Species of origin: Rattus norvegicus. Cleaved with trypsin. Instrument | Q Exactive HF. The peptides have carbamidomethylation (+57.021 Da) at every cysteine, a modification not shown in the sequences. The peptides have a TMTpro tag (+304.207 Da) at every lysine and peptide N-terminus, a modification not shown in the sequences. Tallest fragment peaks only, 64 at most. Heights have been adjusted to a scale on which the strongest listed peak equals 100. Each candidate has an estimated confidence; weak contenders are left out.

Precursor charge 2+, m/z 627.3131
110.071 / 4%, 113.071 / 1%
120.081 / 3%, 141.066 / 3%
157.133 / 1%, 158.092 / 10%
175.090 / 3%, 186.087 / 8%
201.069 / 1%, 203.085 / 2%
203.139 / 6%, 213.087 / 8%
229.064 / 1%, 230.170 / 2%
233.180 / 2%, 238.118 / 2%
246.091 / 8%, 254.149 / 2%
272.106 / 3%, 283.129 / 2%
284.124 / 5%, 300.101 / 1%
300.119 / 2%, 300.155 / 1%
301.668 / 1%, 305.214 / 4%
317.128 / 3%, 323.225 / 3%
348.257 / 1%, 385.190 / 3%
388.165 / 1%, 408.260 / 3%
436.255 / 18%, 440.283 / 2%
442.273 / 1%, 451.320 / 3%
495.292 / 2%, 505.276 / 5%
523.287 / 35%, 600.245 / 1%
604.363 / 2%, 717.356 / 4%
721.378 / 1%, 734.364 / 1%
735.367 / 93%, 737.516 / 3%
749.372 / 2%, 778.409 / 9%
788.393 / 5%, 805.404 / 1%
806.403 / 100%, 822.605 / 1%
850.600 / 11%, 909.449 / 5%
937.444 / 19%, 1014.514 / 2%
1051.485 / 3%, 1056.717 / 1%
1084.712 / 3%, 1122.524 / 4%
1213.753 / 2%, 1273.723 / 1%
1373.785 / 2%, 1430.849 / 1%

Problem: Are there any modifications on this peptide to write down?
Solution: No modifications to list.

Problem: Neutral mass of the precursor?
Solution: 1252.612 Da = 2 × (m/z − 1.00728).

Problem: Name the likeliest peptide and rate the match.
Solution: MSPDAMNAL [99%]

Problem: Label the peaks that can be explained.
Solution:
- int(NA-CO), 158.09
- int(AM-CO), 175.09
- int(NA), 186.09
- int(AM), 203.09
- y2, 203.14
- int(PD), 213.09
- int(MN), 246.09
- int(PDA), 284.12
- int(SPD), 300.12
- y3-NH3, 300.16
- tag ion, 305.21
- int(AMN), 317.13
- int(AMNA), 388.17
- a1, 408.26
- b1, 436.26
- a2, 495.29
- b2-H2O, 505.28
- b2, 523.29
- int(PDAMNA), 600.25
- b4-H2O, 717.36
- b4, 735.37
- a5, 778.41
- b5-H2O, 788.39
- b5, 806.40
- a6, 909.45
- b6, 937.44
- b7, 1051.49
- b8, 1122.52

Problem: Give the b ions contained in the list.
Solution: b1, b2, b4, b5, b6, b7 and b8.